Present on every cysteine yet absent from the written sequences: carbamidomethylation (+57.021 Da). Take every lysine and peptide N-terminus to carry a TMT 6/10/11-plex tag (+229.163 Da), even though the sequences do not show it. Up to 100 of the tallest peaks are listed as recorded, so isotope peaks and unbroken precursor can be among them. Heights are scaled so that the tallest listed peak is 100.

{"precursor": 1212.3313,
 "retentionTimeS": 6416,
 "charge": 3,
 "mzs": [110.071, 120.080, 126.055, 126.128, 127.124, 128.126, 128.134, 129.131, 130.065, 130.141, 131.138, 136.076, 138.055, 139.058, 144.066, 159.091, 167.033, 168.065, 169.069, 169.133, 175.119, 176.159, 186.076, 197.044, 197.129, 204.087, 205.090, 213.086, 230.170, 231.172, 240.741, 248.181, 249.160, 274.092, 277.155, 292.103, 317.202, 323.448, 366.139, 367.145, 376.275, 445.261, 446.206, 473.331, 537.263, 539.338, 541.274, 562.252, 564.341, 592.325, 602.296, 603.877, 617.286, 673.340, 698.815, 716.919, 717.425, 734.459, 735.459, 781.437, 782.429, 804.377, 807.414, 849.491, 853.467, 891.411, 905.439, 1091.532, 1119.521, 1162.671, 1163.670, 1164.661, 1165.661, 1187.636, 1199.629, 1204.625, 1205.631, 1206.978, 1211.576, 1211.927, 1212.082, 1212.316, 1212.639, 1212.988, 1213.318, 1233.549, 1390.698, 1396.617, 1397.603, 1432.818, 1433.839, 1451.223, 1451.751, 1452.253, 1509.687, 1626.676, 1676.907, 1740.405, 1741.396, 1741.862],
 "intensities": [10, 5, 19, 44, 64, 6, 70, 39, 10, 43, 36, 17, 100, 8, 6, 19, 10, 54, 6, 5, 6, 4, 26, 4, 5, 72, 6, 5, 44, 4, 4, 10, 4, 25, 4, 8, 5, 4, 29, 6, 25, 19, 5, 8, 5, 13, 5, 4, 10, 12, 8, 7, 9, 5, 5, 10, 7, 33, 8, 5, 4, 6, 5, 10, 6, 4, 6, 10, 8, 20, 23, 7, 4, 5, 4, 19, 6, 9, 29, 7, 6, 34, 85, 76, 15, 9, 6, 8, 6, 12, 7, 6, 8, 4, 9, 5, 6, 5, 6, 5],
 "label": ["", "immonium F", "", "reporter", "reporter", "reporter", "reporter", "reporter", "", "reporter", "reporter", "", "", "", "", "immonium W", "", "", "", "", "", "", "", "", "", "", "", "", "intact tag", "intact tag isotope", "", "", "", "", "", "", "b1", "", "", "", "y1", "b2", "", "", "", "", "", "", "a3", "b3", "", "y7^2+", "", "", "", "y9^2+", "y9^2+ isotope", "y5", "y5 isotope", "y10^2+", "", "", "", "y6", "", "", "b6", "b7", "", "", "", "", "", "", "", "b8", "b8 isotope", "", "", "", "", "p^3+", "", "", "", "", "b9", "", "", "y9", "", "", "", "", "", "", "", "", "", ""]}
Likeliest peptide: SQFPESWLWTIEILNEPEKN[+0.9840]GISTK (prob. 99%)
Modified residues: deamidation on N20 | Calculated mass: 3633.9539 Da | Error: +5.0 ppm | Explained intensity: 40% | Cleavages seen: 13 of 24 | Neutral mass: 3633.972 Da | Order taken from the database: P4-S6, T10-N15, P17-E18, G21-T24

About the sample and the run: organism=Canis lupus. Conditions of this sample: material: serum. Enzymatic digestion was performed using trypsin. Spectra were acquired on Q Exactive.